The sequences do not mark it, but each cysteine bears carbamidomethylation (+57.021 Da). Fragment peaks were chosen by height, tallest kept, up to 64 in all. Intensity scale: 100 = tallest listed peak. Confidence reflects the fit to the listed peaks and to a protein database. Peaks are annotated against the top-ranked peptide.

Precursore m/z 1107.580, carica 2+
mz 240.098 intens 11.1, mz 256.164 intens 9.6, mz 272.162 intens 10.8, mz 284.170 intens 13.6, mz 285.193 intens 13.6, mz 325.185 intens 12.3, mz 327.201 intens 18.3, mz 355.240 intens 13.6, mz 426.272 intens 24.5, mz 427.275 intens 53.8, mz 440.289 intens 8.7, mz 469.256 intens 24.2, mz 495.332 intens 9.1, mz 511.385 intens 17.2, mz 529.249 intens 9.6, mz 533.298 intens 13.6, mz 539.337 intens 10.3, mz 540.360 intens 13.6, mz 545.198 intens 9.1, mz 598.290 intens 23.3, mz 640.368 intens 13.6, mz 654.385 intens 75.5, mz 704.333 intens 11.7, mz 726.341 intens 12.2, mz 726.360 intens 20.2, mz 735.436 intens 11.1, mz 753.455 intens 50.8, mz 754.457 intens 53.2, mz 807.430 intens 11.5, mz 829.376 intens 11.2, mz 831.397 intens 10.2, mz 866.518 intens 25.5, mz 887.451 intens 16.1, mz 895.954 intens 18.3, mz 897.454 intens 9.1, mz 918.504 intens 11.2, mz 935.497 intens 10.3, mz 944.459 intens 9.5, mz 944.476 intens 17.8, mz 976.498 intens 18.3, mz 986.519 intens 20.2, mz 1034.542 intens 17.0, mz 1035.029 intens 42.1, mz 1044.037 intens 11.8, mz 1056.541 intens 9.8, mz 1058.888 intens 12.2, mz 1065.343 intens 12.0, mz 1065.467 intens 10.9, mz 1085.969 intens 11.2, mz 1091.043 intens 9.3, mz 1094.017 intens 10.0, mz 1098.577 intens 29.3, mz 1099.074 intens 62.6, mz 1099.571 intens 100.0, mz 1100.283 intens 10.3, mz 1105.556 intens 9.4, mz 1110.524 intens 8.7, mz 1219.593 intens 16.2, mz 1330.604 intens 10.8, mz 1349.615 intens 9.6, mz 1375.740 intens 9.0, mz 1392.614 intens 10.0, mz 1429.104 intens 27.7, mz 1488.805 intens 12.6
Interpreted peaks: 1099.571 -> prec-NH3++ isotope, 654.385 -> b7, 1099.074 -> prec-NH3++, 753.455 -> b8, 1098.577 -> prec-H2O++, 866.518 -> b9, 426.272 -> b5, 469.256 -> y4, 598.290 -> y5, 726.360 -> y6, 327.201 -> b4, 976.498 -> y8, 944.476 -> y16++, 1034.542 -> b19++, 1219.593 -> y10, 284.170 -> y2, 1488.805 -> b14, 735.436 -> b8-H2O, 1330.604 -> y11-H2O, 256.164 -> b3, 1105.556 -> y9, 1375.740 -> b13
Suggested sequence: AAIAVLDVIENEHLQENAHK - 99%
Modified residues: none
Calculated monoisotopic mass: 2213.1440 Da
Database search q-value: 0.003
Observed mass: 2213.145 Da

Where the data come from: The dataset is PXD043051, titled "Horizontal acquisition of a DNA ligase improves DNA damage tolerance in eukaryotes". The material is from Adineta vaga. Protein cleavage by trypsin. Note that the instrument was timsTOF Pro.